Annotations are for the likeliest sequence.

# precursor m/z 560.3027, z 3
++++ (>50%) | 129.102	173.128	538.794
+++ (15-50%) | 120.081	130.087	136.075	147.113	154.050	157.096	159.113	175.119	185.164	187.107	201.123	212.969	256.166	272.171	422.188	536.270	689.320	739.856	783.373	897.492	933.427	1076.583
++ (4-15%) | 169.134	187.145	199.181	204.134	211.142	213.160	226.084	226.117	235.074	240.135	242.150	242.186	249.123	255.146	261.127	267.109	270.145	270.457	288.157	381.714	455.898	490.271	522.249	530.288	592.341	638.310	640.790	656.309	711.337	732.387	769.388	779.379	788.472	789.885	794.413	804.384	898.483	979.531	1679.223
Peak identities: {"147.113": "y_1 +K", "656.309": "y_6", "769.388": "y_7 +I", "979.531": "y_9 +PI", "490.271": "y_9^2", "1076.583": "y_10 +P", "538.794": "y_10^2", "157.096": "b_2 +GV", "256.166": "b_3 +V", "130.087": "y_1-NH3", "530.288": "y_10-NH3^2", "129.102": "a_2", "592.341": "internal PPIING"}
Best match: GVVLSM(ox)PPIINGNHSK [strong, 90%]
Elemental formula: C73H123N21O22S
Mass error: -0.6 ppm
Source protein: Phenylalanine--tRNA ligase beta subunit (FARSB, A0AAA9SPL5)
Position in protein: 228-243

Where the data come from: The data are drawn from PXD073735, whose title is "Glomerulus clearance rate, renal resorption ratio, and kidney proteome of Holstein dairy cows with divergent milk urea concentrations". Derived from Bos taurus. Recorded for this sample: strain: German Holstein; material: kidney cortex and medulla; medium: total mixed ration, 15% crude protein. Digestion protease: trypsin. The experiment used Q Exactive HF as its mass spectrometer.